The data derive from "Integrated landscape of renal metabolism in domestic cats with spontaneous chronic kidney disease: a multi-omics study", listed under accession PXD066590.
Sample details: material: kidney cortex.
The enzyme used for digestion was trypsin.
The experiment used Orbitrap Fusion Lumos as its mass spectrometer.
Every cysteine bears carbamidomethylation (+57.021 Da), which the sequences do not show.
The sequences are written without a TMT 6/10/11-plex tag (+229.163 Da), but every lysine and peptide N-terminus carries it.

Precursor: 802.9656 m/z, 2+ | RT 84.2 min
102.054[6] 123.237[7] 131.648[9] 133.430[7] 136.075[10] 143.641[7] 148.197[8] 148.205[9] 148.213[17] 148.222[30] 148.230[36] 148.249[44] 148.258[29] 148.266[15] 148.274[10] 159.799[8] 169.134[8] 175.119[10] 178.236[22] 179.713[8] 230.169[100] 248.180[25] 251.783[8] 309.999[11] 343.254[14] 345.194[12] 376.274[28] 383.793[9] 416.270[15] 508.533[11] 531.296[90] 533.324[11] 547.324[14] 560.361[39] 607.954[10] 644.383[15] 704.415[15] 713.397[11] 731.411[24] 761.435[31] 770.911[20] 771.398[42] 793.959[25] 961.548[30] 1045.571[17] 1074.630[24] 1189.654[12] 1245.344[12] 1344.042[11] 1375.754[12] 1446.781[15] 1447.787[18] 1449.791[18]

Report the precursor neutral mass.
1603.917 Da = 2 × (m/z − 1.00728).

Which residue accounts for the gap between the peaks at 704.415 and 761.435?
gap=57.020; residue=glycine (G); residue mass=57.021

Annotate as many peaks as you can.
230.169 (whole tag) | 376.274 (y1) | 416.270 (b2) | 531.296 (b3) | 560.361 (y3) | 644.383 (b4) | 704.415 (y5) | 713.397 (b5-H2O) | 731.411 (b5) | 761.435 (y6) | 793.959 (precursor-H2O++) | 961.548 (y8) | 1045.571 (b9) | 1074.630 (y9) | 1189.654 (y10)

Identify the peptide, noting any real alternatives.
* SVDISLGGSPSK 0.99

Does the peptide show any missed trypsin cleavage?
Missed cleavages: none.